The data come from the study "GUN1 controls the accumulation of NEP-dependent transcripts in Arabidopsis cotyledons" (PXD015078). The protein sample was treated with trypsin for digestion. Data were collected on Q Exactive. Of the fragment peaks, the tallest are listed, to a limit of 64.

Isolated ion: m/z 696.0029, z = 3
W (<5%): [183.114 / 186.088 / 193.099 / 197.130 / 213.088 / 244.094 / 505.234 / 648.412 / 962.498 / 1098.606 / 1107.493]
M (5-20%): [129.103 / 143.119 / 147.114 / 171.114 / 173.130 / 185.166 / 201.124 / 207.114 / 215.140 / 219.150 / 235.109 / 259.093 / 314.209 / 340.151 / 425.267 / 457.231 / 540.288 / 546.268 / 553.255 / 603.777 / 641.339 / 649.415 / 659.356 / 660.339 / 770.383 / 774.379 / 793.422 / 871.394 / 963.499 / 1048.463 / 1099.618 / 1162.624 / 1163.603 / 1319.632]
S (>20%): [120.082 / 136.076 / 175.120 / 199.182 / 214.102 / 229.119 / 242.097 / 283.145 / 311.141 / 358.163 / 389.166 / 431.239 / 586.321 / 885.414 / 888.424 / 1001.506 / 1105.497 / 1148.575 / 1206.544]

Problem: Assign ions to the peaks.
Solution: imm Y = 136.076 | a2 = 283.145 | y10 = 1206.544 | imm F = 120.082 | y9 = 1105.497 | y15^2 = 888.424 | b2 = 311.141 | int. VEE = 358.163 | y7 = 885.414 | int. VE = 229.119 | y1 = 175.120 | y11 = 1319.632 | int. VE-28 = 201.124 | y6 = 770.383 | y13^2 = 774.379 | y3 = 425.267 | int. EE = 259.093 | y5 = 641.339 | int. VEEV = 457.231 | y8 = 1048.463 | int. IT = 215.140 | y10^2 = 603.777 | int. VEE-18 = 340.151 | int. VIT = 314.209 | y4 = 540.288 | y9^2 = 553.255 | b8-18 = 963.499 | int. IT-18 = 197.130 | int. FVEE = 505.234

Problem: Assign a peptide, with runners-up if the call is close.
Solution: YFVEEVITGYDETDLHR
P(correct): 0.99
Also possible: n/a

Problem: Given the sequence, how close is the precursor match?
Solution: The calculated m/z comes out at 695.9970, for an error of +8.5 ppm.

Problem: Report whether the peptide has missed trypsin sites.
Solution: Missed cleavages: none.

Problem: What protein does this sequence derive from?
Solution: Sucrose-phosphate synthase 1 (SPS1, Q94BT0), residues 43 to 59.